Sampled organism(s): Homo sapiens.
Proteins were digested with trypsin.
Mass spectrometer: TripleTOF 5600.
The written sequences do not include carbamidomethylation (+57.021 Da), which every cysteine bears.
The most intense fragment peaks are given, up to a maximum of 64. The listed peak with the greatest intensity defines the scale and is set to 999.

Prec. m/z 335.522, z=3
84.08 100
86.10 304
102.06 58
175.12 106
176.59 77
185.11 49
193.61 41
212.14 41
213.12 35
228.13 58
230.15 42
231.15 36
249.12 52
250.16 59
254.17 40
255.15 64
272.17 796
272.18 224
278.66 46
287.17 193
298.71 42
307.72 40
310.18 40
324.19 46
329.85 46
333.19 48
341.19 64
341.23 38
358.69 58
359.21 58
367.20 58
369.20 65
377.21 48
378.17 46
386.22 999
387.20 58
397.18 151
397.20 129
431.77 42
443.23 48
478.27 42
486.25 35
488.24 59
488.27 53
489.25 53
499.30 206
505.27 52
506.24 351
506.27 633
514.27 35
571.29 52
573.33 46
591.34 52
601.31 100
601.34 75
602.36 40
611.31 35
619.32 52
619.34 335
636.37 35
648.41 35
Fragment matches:
ion	m/z
K-NH3 immonium	84.08
L/I immonium	86.10
E immonium	102.06
y1	175.12
y3^2+	193.61
b2-H2O	212.14
b2-NH3	213.12
y2-NH3	255.15
y2	272.17
b5^2+	310.18
parent-NH3^3+	329.85
b6-NH3^2+	358.69
b3-H2O	359.21
b6^2+	367.20
b3	377.21
TFE internal	378.17
y3	386.22
a4	478.27
y4	499.30
b4	506.27
b5-H2O	601.34
y5-NH3	611.31
b5	619.34
Best candidate: KTFEINPR [99%]
Chemical formula: C45H73N13O13
Calculated monoisotopic mass: 1003.5451 Da
Bond coverage: 5 of 7
Measured neutral mass: 1003.544 Da